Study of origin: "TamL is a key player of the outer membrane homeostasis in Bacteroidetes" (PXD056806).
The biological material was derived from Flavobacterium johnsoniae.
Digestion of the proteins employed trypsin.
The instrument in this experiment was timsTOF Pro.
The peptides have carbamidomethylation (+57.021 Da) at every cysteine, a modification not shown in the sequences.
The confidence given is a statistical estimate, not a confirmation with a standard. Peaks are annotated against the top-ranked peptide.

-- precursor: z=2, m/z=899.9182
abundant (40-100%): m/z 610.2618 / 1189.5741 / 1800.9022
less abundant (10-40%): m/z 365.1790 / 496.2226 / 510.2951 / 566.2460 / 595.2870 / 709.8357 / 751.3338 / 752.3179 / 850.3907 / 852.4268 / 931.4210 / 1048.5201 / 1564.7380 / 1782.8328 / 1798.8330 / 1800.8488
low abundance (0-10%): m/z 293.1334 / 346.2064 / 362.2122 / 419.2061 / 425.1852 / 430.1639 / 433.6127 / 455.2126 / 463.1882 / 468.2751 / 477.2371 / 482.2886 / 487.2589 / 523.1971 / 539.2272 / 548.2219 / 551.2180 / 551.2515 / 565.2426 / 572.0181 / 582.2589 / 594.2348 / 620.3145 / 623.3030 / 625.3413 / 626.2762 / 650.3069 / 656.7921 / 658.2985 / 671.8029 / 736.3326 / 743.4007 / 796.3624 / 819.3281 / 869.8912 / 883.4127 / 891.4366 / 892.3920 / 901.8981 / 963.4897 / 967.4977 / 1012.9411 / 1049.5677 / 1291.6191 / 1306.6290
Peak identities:
1189.5741  y11+
610.2618  b5+
1798.8330  p+
751.3338  y7+
1564.7380  y14+
850.3907  y8+
931.4210  b8-H2O+
1048.5201  b9+
365.1790  y3+
496.2226  b4+
595.2870  y11++
819.3281  b7-NH3+
551.2515  y5+
539.2272  int. YFNN
425.1852  int. YFN
963.4897  y9+
Best candidate: AYFNNPELVEADAM[Oxidation]AK 99%
Monoisotopic mass: 1797.8244 Da | Precursor mass error: -1.4 ppm | Explained intensity: 40% | Cleavages seen: 8 of 15 | Precursor neutral mass: 1797.822 Da | Order not shown by the fragments: A1-Y2, F3-N4, P6-E7, E10-A11, D12-A13, M14-K16